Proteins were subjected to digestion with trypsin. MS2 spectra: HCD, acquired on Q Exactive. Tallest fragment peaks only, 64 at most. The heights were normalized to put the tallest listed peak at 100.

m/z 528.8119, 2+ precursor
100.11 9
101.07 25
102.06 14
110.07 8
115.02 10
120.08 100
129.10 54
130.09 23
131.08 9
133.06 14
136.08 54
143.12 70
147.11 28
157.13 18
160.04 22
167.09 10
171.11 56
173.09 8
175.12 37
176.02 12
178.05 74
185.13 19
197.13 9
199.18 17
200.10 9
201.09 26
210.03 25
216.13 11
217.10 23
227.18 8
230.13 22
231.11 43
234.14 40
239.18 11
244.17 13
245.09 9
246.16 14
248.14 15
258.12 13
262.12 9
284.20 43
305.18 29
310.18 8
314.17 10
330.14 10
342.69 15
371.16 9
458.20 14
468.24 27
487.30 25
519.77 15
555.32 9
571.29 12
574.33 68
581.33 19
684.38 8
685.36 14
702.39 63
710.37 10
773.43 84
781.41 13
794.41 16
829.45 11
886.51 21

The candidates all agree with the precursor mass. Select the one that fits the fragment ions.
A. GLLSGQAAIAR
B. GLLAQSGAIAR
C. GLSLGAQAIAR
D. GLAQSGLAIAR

Selected: B, GLLAQSGAIAR. Tally of matched b and y ions: 6 for A, 9 for B, 4 for C and 4 for D.

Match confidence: 99%
Ions assigned: 101.07 immonium Q | 143.12 a2 | 171.11 b2 | 175.12 y1 | 246.16 y2 | 284.20 b3 | 342.69 y7-H2O++ | 487.30 y5 | 574.33 y6 | 684.38 y7-H2O | 685.36 y7-NH3 | 702.39 y7 | 773.43 y8 | 886.51 y9
Probable co-eluting peptide: QFAEIYASK, charge 2, m/z 528.77; its peaks: 147.11 y1 | 234.14 y2 | 305.18 y3 | 468.24 y4 | 581.33 y5 | 710.37 y6 | 781.41 y7